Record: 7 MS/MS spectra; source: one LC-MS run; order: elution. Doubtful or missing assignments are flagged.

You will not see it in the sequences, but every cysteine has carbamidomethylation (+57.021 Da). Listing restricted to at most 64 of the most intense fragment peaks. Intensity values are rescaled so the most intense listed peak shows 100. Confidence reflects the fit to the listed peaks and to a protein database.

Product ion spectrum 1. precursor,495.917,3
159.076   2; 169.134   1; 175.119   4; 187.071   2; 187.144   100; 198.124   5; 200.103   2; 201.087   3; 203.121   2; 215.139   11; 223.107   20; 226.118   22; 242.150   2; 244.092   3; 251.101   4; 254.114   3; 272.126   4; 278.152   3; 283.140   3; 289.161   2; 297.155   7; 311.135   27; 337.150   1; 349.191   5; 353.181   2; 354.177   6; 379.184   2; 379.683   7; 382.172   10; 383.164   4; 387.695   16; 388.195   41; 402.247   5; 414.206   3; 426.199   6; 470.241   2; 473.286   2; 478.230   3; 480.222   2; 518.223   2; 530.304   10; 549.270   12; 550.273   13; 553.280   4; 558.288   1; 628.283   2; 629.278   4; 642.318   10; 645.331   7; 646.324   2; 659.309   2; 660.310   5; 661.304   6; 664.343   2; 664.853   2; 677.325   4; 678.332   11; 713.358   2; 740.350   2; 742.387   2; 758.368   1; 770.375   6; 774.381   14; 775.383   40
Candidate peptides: {"RQEIDAGADGALNR": "90%"}
PTMs: none
Chemical formula: C59H100N22O23
Matched intensity: 11%
Cleavages seen: 11 of 13
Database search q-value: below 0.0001
Ions assigned:
175.119,y1+
289.161,y2+
402.247,y3+
473.286,y4+
530.304,y5+
645.331,y6+
480.222,y10++
414.206,b3+
642.318,b5+
713.358,b6+
770.375,b7+
742.387,a7+
Likely co-fragmented peptide: TIPQAEAMK, charge 2, m/z 494.76; its peaks: b2+ 215.139, y2+ 278.152, y3+ 349.191, y4+ 478.230, y5+ 549.270, y6+ 677.325, y7+ 774.381

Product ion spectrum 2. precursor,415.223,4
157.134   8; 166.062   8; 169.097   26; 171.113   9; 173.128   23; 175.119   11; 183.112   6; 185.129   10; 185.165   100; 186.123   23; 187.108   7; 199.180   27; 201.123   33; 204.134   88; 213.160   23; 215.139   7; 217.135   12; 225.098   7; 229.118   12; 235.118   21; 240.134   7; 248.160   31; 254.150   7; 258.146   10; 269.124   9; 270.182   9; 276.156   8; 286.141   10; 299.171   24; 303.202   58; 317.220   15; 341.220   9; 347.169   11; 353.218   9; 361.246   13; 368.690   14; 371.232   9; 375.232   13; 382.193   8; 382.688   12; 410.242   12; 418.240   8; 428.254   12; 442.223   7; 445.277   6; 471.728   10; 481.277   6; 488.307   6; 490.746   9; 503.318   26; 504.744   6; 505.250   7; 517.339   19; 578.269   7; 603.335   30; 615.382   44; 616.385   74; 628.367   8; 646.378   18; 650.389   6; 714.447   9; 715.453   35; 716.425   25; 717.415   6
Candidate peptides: {"FPHSGDKAPAFSLVGK": "90%"}
PTMs: none
Chemical formula: C77H116N20O21
Matched intensity: 20%
Cleavages seen: 4 of 15
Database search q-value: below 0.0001
Ions assigned:
204.134,y2+
303.202,y3+
503.318,y5+
650.389,y6+
504.744,b10++
186.123,y2-H2O+
187.108,y2-NH3+
217.135,a2+
505.250,b10++ M+1
Likely co-fragmented peptide: IVGLQLGK, charge 2, m/z 414.27; its peaks: b2+ 213.160, b3+ 270.182, y3+ 317.220, y4+ 445.277, y6+ 615.382, y7+ 714.447

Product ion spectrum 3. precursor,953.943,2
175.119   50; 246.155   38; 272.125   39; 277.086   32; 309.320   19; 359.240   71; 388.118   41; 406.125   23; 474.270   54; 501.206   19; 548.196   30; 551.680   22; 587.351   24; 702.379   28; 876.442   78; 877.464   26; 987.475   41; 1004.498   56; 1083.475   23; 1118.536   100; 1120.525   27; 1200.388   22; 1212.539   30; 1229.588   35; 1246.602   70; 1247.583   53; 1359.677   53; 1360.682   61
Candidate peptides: {"AAEEM(ox)LQNQSSDLDLAR": "99%"}
PTMs: oxidation on M5
Chemical formula: C76H127N23O32S
Matched intensity: 79%
Cleavages seen: 12 of 16
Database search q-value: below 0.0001
Ions assigned:
175.119,y1+
246.155,y2+
359.240,y3+
474.270,y4+
587.351,y5+
702.379,y6+
876.442,y8+
1004.498,y9+
1118.536,y10+
1246.602,y11+
1359.677,y12+
272.125,b3+
548.196,b5+
987.475,y9-NH3+
1229.588,y11-NH3+
277.086,internal-EM(ox)
388.118,internal-EEM(ox)-H2O
406.125,internal-EEM(ox)
1360.682,y12+ M+1

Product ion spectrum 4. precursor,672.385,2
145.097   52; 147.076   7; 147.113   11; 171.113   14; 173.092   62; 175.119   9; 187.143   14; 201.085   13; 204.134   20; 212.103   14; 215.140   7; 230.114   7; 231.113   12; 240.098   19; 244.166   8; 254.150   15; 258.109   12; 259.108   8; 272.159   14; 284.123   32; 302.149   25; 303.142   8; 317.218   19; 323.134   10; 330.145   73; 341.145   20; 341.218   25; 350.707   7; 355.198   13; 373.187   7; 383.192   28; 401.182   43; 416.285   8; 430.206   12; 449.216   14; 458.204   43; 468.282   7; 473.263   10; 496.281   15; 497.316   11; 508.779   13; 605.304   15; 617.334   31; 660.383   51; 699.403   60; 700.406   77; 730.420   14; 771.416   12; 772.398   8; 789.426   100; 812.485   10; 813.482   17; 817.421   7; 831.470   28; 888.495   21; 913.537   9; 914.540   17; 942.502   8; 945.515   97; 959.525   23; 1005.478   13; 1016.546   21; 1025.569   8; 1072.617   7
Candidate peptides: {"VATLQTLGGSGALR": "90%"}
PTMs: none
Chemical formula: C57H102N18O19
Matched intensity: 13%
Cleavages seen: 7 of 13
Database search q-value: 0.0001
Ions assigned:
175.119,y1+
617.334,y7+
730.420,y8+
831.470,y9+
959.525,y10+
1072.617,y11+
171.113,b2+
272.159,b3+
942.502,y10-NH3+
254.150,b3-H2O+
496.281,b5-NH3+
244.166,a3+
Likely co-fragmented peptide: TAEQTLPADVLGK, charge 2, m/z 671.86; its peaks: y1+ 147.113, b2+ 173.092, y2+ 204.134, y3+ 317.218, y4+ 416.285, y7+ 699.403, y8+ 812.485, y9+ 913.537

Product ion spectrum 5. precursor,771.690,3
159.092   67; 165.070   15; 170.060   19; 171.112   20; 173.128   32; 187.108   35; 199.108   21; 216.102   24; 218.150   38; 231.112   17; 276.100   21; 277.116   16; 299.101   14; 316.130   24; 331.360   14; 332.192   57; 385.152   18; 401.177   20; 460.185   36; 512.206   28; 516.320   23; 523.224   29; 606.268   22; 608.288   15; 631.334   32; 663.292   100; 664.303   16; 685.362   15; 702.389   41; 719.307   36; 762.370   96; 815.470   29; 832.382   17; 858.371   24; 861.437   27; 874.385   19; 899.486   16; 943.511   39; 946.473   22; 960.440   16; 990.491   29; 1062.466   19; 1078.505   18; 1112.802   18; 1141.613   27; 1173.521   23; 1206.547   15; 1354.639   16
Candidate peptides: {"M(ox)QTTPSGLQFEDTVVGSGDEAK": "90%"}
PTMs: oxidation on M1
Chemical formula: C96H153N25O39S
Matched intensity: 32%
Cleavages seen: 10 of 21
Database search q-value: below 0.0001
Ions assigned:
218.150,y2+
606.268,y6+
663.292,y7+
762.370,y8+
861.437,y9+
1206.547,y12+
276.100,b2+
719.307,b7+
832.382,b8+
960.440,b9+
460.185,b4-H2O+

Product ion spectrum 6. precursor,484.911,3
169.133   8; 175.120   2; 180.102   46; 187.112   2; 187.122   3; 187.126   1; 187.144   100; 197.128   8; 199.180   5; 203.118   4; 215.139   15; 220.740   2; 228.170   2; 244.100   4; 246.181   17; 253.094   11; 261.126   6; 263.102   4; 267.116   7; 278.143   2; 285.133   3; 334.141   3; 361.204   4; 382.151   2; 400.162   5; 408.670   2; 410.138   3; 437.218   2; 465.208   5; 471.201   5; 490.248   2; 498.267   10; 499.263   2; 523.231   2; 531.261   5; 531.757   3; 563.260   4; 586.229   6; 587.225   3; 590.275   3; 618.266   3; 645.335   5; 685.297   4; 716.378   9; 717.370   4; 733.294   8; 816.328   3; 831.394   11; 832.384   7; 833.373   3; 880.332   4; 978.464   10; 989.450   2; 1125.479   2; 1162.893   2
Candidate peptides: {"TLLM(ox)FDAFHDVK": "99%"}
PTMs: oxidation on M4
Chemical formula: C67H101N15O19S
Matched intensity: 58%
Cleavages seen: 9 of 11
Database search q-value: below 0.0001
Ions assigned:
246.181,y2+
361.204,y3+
498.267,y4+
645.335,y5+
716.378,y6+
831.394,y7+
978.464,y8+
563.260,y9++
215.139,b2+
228.170,y2-H2O+
197.128,b2-H2O+
187.144,a2+
253.094,internal-HD
261.126,internal-LM(ox)
263.102,internal-FD
285.133,internal-FH
334.141,internal-FDA
400.162,internal-FHD
410.138,internal-M(ox)FD
471.201,internal-DAFH

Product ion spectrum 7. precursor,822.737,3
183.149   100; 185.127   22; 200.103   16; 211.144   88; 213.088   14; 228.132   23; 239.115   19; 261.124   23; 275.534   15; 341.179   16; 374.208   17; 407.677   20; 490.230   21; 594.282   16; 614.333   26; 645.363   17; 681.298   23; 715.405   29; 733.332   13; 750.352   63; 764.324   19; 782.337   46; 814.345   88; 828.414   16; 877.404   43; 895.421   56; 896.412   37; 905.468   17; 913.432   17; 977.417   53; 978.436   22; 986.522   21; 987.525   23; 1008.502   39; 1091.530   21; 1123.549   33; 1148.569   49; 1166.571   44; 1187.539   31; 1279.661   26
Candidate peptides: {"DADELHTLLTGLPLYPYM(ox)EMK": "50%", "DADELHTLLTGLPLYPYMEM(ox)K": "35%"}
The peaks do not settle the modification site.
Ions assigned (first sequence):
814.345,y6+
407.677,y6++
977.417,y7+
1187.539,y9+
594.282,y9++
782.337,b7+
895.421,b8+
1008.502,b9+
1166.571,b11+
1279.661,b12+
261.124,y2-NH3+
750.352,y6-CH4SO+
1123.549,y9-CH4SO+
764.324,b7-H2O+
877.404,b8-H2O+
1091.530,b10-H2O+
1148.569,b11-H2O+
183.149,internal-LP-CO
211.144,internal-LP
239.115,internal-HT
374.208,internal-PLY

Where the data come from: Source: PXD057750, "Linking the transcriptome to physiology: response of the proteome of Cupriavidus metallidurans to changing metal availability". The analysed material came from Cupriavidus metallidurans CH34. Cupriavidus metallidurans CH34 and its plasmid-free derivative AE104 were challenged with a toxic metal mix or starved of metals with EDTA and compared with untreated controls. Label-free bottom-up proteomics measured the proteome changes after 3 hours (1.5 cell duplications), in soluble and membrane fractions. Recorded for this sample: medium: Tris-buffered mineral salt medium with sodium gluconate. Protein digestion was performed with trypsin. For these measurements the instrument was Orbitrap Exploris 480 and fragmentation was done by HCD.